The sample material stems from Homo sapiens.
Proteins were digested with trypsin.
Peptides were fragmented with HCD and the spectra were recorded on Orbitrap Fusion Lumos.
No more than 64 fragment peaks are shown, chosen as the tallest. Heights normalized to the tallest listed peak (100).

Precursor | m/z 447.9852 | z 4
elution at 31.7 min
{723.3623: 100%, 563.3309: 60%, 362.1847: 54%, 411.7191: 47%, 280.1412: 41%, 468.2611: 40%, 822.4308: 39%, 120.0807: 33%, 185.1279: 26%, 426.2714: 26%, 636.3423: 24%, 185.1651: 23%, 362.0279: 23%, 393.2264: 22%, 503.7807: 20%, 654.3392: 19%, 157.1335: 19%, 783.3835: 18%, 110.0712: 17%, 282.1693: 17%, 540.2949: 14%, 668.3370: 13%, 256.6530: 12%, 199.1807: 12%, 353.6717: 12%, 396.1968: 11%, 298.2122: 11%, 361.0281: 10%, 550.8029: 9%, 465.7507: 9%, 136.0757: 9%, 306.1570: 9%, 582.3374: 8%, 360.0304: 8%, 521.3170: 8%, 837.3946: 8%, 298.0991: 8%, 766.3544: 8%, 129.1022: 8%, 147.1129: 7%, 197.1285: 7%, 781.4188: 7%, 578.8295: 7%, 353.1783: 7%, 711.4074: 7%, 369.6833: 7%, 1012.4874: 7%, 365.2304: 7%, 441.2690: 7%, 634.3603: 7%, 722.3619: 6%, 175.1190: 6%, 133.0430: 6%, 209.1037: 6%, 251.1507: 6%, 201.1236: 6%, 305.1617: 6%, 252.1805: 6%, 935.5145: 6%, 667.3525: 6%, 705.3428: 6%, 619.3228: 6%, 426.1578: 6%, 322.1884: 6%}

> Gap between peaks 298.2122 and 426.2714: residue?
The interval measures 128.0592 and matches glutamine (Q), residue mass 128.0586.

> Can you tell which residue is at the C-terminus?
The residue is arginine (R).

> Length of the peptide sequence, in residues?
Its length is 15 residues.

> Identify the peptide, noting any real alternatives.
AAHIFNEALVC[+57.0215]HQIR[+10.0083] [high, 99%]

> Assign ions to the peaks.
H immonium at 110.0712, F immonium at 120.0807, C(cam) immonium at 133.0430, y1 at 185.1279, internal AH at 209.1037, internal HI at 251.1507, b3 at 280.1412, y4++ at 282.1693, internal C[+57.0215]H at 298.0991, y2 at 298.2122, internal AHI at 322.1884, y5-NH3++ at 353.6717, y5++ at 362.1847, a4 at 365.2304, b4 at 393.2264, y6++ at 411.7191, internal C[+57.0215]HQ at 426.1578, y3 at 426.2714, y7++ at 468.2611, y8++ at 503.7807, b5 at 540.2949, y4 at 563.3309, b6 at 654.3392, y5 at 723.3623, b7-NH3 at 766.3544, b7 at 783.3835, y6 at 822.4308, b8-NH3 at 837.3946, y7 at 935.5145

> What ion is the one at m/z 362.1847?
The ion at m/z 362.1847 is y5++, corresponding to the last 5 residues (CHQIR), charge 2+.

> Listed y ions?
y1, y2, y3, y4, y5, y6, y7 and y8.

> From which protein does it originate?
Unconventional myosin-Ib (MYO1B, O43795), residues 603 to 617.

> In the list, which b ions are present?
b3, b4, b5, b6 and b7.